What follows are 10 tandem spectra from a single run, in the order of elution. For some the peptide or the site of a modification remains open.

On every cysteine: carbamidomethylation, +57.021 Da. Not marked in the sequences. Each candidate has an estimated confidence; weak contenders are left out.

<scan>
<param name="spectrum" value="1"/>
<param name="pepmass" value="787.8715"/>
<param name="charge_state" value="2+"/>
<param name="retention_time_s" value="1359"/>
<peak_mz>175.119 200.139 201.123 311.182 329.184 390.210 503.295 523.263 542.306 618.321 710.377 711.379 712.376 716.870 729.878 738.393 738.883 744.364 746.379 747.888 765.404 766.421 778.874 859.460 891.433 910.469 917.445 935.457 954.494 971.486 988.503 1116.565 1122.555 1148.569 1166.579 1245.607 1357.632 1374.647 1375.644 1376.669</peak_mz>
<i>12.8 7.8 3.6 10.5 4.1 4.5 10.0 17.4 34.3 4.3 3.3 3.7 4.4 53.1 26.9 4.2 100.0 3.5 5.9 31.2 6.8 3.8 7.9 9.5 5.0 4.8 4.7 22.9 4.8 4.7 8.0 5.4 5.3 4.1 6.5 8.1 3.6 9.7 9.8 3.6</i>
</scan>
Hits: {"GPRPDLETS[+79.9663]PGAAAR": "80%", "GPRPDLET[+79.9663]SPGAAAR": "5%"}
Protein's organism: Mus musculus
Peak labels (first sequence):
738.883 → prec-H3PO4 2+
542.306 → y(6)
935.457 → b(9)-H3PO4
523.263 → b(5)
175.119 → y(1)
311.182 → b(3)
778.874 → prec-H2O 2+
1166.579 → y(12)-H3PO4
954.494 → y(10)-H3PO4
712.376 → y(8)-H3PO4
710.377 → y(14)-H3PO4 2+
Another precursor seems to contribute: AKEEQELQDIQSR (2+, m/z 787.39): b(2) 200.139, b(3) 329.184, y(3) 390.210, y(4) 503.295, y(5) 618.321, y(6) 746.379, y(7) 859.460, y(8) 988.503, y(9) 1116.565, y(10) 1245.607, y(11) 1374.647

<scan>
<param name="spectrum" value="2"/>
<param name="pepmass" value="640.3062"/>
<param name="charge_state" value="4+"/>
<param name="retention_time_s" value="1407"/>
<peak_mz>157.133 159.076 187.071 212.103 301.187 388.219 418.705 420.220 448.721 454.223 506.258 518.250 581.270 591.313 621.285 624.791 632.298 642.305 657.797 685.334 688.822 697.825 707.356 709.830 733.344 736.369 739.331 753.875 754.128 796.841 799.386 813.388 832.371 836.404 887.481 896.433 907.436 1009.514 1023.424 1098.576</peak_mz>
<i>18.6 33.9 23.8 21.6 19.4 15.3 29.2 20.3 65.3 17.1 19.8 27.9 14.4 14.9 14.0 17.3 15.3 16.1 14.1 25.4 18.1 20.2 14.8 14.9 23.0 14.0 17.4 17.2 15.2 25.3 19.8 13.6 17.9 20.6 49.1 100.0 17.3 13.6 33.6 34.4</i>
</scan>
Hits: {"CKLENHTSPDVHMLPGGGAHGSTR": "90%"}
Cleavages seen: 6 of 23
Protein's organism: Mus musculus
Peak labels:
896.433 → y(10)
448.721 → y(10) 2+
685.334 → y(7)
212.103 → int PGG
420.220 → y(4)
799.386 → y(9)
632.298 → b(11)-H2O 2+
709.830 → b(12) 2+
1009.514 → y(11)

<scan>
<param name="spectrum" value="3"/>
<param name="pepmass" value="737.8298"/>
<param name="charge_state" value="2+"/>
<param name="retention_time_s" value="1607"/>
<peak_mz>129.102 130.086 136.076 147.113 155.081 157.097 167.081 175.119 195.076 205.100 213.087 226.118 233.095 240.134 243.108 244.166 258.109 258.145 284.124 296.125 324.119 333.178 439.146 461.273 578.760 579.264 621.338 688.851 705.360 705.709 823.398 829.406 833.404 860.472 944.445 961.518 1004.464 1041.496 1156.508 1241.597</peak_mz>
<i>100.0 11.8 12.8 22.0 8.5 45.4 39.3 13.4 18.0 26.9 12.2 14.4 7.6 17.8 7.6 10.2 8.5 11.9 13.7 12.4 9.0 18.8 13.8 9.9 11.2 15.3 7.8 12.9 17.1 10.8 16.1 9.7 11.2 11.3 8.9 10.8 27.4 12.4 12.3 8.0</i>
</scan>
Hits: {"[+42.0106]-MNQTAS[+79.9663]VSHHIK": "65%", "[+42.0106]-MNQT[+79.9663]ASVSHHIK": "15%", "[+42.0106]-MNQTASVS[+79.9663]HHIK": "10%"}
Protein's organism: Mus musculus
Peak labels (first sequence):
129.102 → y(1)-H2O
147.113 → y(1)
688.851 → prec-H3PO4 2+
1041.496 → y(9)-H2O
130.086 → y(1)-NH3
860.472 → y(8)-H3PO4
961.518 → y(9)-H3PO4
621.338 → y(5)

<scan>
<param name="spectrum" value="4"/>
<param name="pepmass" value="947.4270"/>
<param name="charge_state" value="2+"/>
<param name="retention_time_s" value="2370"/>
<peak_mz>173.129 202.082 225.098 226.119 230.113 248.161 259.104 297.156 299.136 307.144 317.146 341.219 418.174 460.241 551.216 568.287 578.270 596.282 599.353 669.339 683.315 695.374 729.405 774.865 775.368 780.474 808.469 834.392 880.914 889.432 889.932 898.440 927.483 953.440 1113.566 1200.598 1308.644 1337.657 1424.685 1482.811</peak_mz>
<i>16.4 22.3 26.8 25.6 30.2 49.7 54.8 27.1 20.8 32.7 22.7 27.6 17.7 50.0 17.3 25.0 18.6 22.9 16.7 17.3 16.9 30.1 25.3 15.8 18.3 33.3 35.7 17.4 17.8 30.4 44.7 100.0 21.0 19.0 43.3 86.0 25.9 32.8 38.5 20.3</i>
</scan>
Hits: {"SNGLSHSWS[+79.9663]ERIPDTK": "99%"}
Cleavages seen: 6 of 15
Protein's organism: Mus musculus
Peak labels:
898.440 → prec-H3PO4 2+
1200.598 → y(10)-H3PO4
259.104 → b(3)
460.241 → y(4)
248.161 → y(2)
1113.566 → y(9)-H3PO4
1424.685 → y(12)-H3PO4
1337.657 → y(11)-H3PO4
225.098 → int SH
568.287 → a(6)
596.282 → b(6)
202.082 → b(2)
927.483 → y(8)-H3PO4
578.270 → b(6)-H2O
775.368 → b(14)-H3PO4 2+ M+1
669.339 → y(11)-H3PO4 2+
683.315 → b(7)
774.865 → b(14)-H3PO4 2+

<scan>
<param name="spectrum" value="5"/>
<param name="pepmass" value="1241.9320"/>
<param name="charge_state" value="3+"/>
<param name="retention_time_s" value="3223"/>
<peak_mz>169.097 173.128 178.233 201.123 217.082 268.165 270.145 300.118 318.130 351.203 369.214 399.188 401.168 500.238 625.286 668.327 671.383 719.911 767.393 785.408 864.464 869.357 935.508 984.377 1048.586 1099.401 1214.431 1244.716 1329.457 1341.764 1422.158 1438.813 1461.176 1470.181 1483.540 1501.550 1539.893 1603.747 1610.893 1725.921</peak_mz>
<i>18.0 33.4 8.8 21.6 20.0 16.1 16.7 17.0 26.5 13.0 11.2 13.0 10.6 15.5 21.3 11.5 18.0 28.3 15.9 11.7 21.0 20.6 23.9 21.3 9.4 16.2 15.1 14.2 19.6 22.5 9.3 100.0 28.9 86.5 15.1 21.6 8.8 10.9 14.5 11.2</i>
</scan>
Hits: {"TVSETPAVPPVSEDEDDDDDATPPPVIAPRPEHTK": "90%"}
Cleavages seen: 11 of 34
Protein's organism: Mus musculus
Peak labels:
1438.813 → y(13)
1470.181 → y(27) 2+
173.128 → a(2)
1461.176 → y(27)-H2O 2+
719.911 → y(13) 2+
318.130 → int SET
935.508 → y(8)
1341.764 → y(12)
201.123 → b(2)
625.286 → int PPVSED
864.464 → y(7)
217.082 → int SE
671.383 → y(12) 2+
169.097 → int PA
300.118 → int SET-H2O
270.145 → b(3)-H2O
268.165 → int PAV
767.393 → b(8)-H2O
500.238 → b(5)-H2O
1610.893 → y(15)
1244.716 → y(11)
399.188 → b(4)-H2O
785.408 → b(8)
668.327 → b(7)-H2O
369.214 → int TPAV
1725.921 → y(16)
1603.747 → y(30) 2+
1048.586 → y(9)

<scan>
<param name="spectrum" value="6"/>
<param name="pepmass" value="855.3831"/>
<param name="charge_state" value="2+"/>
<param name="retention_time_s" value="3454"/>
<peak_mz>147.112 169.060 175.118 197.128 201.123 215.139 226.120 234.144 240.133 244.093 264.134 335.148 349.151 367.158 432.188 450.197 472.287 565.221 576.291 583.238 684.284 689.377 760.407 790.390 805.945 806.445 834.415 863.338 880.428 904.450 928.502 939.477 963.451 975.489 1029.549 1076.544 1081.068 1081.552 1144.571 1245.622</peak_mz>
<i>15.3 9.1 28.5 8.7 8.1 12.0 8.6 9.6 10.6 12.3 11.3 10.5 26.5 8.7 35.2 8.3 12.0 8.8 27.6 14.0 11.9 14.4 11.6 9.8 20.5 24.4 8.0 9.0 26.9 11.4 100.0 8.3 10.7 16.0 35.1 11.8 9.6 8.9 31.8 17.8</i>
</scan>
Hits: {"[+42.0106]-S[+79.9663]GPTTDTPAAIQICR": "70%", "[+42.0106]-SGPT[+79.9663]TDTPAAIQICR": "25%"}
Peak labels (first sequence):
928.502 → y(8)
1029.549 → y(9)
1144.571 → y(10)
175.118 → y(1)
576.291 → y(4)
1245.622 → y(11)
689.377 → y(5)
583.238 → b(6)-H3PO4
684.284 → b(7)-H3PO4
760.407 → y(6)
240.133 → int PAA
335.148 → y(2)
169.060 → b(2)-H3PO4
367.158 → b(4)-H3PO4

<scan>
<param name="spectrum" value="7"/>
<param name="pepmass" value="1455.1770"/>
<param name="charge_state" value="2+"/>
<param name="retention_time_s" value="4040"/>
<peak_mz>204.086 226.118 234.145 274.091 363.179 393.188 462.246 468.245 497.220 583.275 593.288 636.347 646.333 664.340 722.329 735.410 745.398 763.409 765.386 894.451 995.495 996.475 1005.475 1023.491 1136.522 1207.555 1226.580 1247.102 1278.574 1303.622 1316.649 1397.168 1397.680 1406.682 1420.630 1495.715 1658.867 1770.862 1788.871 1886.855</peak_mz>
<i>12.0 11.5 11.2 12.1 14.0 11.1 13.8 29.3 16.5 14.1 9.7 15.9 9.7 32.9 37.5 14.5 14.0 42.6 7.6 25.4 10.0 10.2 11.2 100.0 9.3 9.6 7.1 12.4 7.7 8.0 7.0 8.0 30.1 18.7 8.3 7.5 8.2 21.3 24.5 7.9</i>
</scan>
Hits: {"TSLPQHVMEPPVGAAAAGTSGSS[+79.9663]LDSFSK": "35%", "TSLPQHVMEPPVGAAAAGTSGS[+79.9663]SLDSFSK": "25%", "TSLPQHVMEPPVGAAAAGTS[+79.9663]GSSLDSFSK": "20%", "TSLPQHVMEPPVGAAAAGT[+79.9663]SGSSLDSFSK": "5%"}
Protein's organism: Mus musculus
Peak labels (first sequence):
1023.491 → b(9)
763.409 → b(7)
722.329 → int PQHVME
664.340 → b(6)
468.245 → y(4)
894.451 → b(8)
1788.871 → y(20)-H3PO4
497.220 → int HVME
636.347 → a(6)
735.410 → a(7)
583.275 → y(5)
363.179 → int PQH
745.398 → b(7)-H2O
462.246 → int PQHV
226.118 → int PQ
234.145 → y(2)
1005.475 → b(9)-H2O
995.495 → a(9)
646.333 → b(6)-H2O
593.288 → int PQHVM
1886.855 → y(20)
1495.715 → y(17)-H3PO4

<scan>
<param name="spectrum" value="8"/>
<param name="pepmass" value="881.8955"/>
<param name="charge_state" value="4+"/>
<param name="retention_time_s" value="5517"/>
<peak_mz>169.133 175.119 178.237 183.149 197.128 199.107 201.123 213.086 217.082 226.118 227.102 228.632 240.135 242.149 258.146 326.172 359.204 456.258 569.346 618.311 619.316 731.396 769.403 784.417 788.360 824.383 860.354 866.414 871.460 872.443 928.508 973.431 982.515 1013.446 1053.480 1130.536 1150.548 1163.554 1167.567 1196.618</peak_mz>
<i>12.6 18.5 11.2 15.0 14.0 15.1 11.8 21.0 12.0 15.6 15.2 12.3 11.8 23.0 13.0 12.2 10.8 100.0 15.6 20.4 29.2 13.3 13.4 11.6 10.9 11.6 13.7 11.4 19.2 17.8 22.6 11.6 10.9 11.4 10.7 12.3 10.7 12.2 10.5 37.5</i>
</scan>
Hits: {"LQCDVEDIIT[+79.9663]PEPETS[+79.9663]PPFPDLSSQLPPSR": "70%", "LQCDVEDIIT[+79.9663]PEPET[+79.9663]SPPFPDLSSQLPPSR": "10%", "LQCDVEDIITPEPET[+79.9663]S[+79.9663]PPFPDLSSQLPPSR": "10%"}
Protein's organism: Mus musculus
Peak labels (first sequence):
456.258 → y(4)
1196.618 → y(11)
242.149 → b(2)
213.086 → int PD
871.460 → y(8)
175.119 → y(1)
569.346 → y(5)
227.102 → int PE
199.107 → int PE-CO
860.354 → b(7)
769.403 → y(14) 2+
228.632 → y(4) 2+
326.172 → int PDL
201.123 → int LS
973.431 → b(8)
784.417 → y(7)
359.204 → y(3)

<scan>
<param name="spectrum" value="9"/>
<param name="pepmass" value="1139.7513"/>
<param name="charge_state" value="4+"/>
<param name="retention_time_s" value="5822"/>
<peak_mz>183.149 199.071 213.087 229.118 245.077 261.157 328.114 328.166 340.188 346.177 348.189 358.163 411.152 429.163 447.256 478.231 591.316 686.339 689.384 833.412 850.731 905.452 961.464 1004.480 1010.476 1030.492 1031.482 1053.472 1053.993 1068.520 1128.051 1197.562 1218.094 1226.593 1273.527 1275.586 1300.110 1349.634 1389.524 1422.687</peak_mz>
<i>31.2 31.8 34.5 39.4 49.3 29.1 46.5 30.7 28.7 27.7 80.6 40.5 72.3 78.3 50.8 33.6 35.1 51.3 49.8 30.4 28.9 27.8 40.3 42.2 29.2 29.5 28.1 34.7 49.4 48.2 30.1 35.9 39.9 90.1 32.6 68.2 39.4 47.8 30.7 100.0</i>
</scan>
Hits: {"ESETFSDSS[+79.9663]PIEIIDEFPTFVSAKDDS[+79.9663]PKEYTDLEVSNK": "45%", "ES[+79.9663]ETFSDSSPIEIIDEFPTFVSAKDDS[+79.9663]PKEYTDLEVSNK": "15%", "ESETFSDS[+79.9663]SPIEIIDEFPTFVSAKDDS[+79.9663]PKEYTDLEVSNK": "10%", "ESETFSDSS[+79.9663]PIEIIDEFPTFVS[+79.9663]AKDDSPKEYTDLEVSNK": "5%"}
Peak labels (first sequence):
1226.593 → y(22)-H3PO4 2+
348.189 → y(3)
429.163 → b(4)-H2O
1275.586 → y(22) 2+
447.256 → y(4)
689.384 → y(6)
245.077 → int DE
1068.520 → y(9)
328.114 → b(3)-H2O
1004.480 → y(18)-H3PO4 2+
358.163 → int IDE
229.118 → int ID
1197.562 → y(10)
1053.472 → y(18) 2+
199.071 → b(2)-H2O
1389.524 → b(12)
328.166 → int FPT-H2O
261.157 → y(2)
850.731 → y(22) 3+
340.188 → int PIE
905.452 → y(8)
346.177 → int FPT

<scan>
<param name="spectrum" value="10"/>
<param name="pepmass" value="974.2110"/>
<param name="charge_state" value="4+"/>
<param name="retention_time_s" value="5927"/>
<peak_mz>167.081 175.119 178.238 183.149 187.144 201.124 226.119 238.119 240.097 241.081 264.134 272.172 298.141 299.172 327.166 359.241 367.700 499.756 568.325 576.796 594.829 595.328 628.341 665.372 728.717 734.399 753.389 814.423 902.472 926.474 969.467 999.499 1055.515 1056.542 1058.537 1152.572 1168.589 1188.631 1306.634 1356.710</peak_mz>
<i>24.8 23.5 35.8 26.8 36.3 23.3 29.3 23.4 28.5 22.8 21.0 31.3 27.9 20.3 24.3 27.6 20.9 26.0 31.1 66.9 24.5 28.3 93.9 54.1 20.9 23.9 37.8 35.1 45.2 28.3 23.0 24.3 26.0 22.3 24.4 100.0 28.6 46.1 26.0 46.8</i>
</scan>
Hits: {"TLY[+79.9663]EEAEEASDISQQVANLAISPTTPGPSWPGDALR": "15%", "TLYEEAEEASDISQQVANLAIS[+79.9663]PTTPGPSWPGDALR": "15%", "TLYEEAEEAS[+79.9663]DISQQVANLAISPTTPGPSWPGDALR": "10%", "TLYEEAEEASDIS[+79.9663]QQVANLAISPTTPGPSWPGDALR": "5%"}
Peak labels (first sequence):
1152.572 → y(11)
628.341 → y(6)
576.796 → y(11) 2+
1188.631 → y(23) 2+
187.144 → a(2)
814.423 → y(7)
359.241 → y(3)
1055.515 → y(10)
499.756 → y(9) 2+
175.119 → y(1)
299.172 → int QVA

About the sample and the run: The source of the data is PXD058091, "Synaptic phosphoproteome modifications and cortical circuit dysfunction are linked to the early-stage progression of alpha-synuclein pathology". The analysed material came from Mus musculus. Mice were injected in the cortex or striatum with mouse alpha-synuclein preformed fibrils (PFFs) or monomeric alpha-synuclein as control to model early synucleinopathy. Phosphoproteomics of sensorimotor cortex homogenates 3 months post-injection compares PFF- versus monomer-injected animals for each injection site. Conditions of this sample: strain: C57; material: sensorimotor cortex homogenate; treatment: alpha-synuclein preformed fibrils; time: 3 months post-injection; extract: phosphopeptide enrichment (PolyMAC). Proteolysis was carried out with trypsin. Tandem mass spectra were obtained on Orbitrap Fusion Lumos by means of HCD fragmentation.